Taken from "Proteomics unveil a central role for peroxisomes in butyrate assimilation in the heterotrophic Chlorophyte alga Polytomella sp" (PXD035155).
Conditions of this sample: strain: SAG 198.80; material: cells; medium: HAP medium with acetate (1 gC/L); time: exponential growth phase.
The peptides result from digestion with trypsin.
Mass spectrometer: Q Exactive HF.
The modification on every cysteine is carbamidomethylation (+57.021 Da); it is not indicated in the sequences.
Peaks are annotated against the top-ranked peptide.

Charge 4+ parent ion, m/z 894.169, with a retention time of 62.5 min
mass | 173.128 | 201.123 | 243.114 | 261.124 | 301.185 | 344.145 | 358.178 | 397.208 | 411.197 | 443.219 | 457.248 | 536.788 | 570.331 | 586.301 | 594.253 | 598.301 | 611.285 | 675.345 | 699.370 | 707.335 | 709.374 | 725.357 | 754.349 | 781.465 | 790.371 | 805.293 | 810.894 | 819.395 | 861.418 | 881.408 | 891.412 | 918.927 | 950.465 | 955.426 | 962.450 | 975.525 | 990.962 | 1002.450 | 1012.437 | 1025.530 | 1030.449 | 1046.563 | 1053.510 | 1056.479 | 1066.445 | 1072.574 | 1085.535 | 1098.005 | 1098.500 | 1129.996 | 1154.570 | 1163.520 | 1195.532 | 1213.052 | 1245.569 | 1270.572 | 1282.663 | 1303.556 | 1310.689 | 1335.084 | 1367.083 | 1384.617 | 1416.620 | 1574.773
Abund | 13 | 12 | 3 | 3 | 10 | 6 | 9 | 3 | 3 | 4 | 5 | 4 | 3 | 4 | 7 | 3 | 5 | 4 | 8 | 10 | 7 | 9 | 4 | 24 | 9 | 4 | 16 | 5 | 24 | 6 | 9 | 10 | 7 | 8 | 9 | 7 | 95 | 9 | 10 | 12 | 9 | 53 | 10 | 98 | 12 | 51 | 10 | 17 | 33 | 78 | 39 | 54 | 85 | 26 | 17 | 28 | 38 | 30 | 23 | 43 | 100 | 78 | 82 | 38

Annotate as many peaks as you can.
* 173.13 = a2
* 201.12 = b2
* 301.19 = y3
* 344.15 = int VED
* 781.47 = y7
* 861.42 = y14++
* 918.93 = y15++
* 962.45 = y16++
* 990.96 = y17++
* 1025.53 = y9
* 1056.48 = y18++
* 1085.54 = b11
* 1098.01 = y19-CH4SO++
* 1098.50 = y19-CH4SO++ M+1
* 1130.00 = y19++
* 1154.57 = y10
* 1282.66 = y11
* 1335.08 = y23-CH4SO++
* 1367.08 = y23++
* 1384.62 = y24-CH4SO++
* 1416.62 = y24++
* 1574.77 = y13

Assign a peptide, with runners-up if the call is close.
SLIGANSVVEDVMM[Oxidation]MGSDFYEKEEDRPNLPGK
Est. probability: 95%

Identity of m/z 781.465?
The identity of the m/z 781.465 peak is y7: the last 7 residues (RPNLPGK), charge 1+.

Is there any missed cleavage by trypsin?
1 found, after K22.

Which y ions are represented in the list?
y3, y7, y9, y10, y11, y13, y14, y15, y16, y17, y18, y19, y23 and y24.